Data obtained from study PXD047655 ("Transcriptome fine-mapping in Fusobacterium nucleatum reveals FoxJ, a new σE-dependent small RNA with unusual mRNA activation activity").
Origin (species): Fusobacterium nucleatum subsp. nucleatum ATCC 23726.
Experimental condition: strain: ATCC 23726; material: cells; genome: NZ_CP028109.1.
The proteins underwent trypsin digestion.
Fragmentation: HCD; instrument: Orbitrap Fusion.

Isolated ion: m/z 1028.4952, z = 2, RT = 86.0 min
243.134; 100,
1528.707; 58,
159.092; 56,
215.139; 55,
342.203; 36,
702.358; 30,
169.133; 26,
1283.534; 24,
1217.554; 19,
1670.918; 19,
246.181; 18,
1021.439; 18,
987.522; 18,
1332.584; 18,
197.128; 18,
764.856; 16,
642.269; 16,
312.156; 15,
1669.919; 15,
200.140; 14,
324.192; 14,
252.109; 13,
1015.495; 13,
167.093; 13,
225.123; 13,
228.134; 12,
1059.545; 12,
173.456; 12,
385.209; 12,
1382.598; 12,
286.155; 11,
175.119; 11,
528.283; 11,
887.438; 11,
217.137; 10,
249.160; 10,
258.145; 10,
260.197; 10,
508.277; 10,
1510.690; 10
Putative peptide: EIVWPVDSDQGQH[+57.0215]FDVK
P(correct): 0.90
Other candidates: none in contention
Mods: carbamidomethylation on H13
Precursor error: +3.0 ppm
Matched intensity: 70%
Cleavages seen: 10 of 16
Protein: Elongation factor G (fusA, Q8R602)
Protein positions: 183-199
Taxon: Fusobacterium nucleatum
Fragment annotation: 246.181 = y2 | 508.277 = y4 | 702.358 = y5 | 887.438 = y7 | 1015.495 = y8 | 1217.554 = y10 | 1332.584 = y11 | 1528.707 = y13 | 764.856 = y13^2+ | 243.134 = b2 | 342.203 = b3 | 528.283 = b4 | 1510.690 = y13-H2O | 225.123 = b2-H2O | 324.192 = b3-H2O | 215.139 = a2 | 169.133 = PV-CO internal | 197.128 = PV internal | 286.155 = VW internal | 312.156 = PVD internal | 642.269 = PVDSDQ internal | 159.092 = Imm-W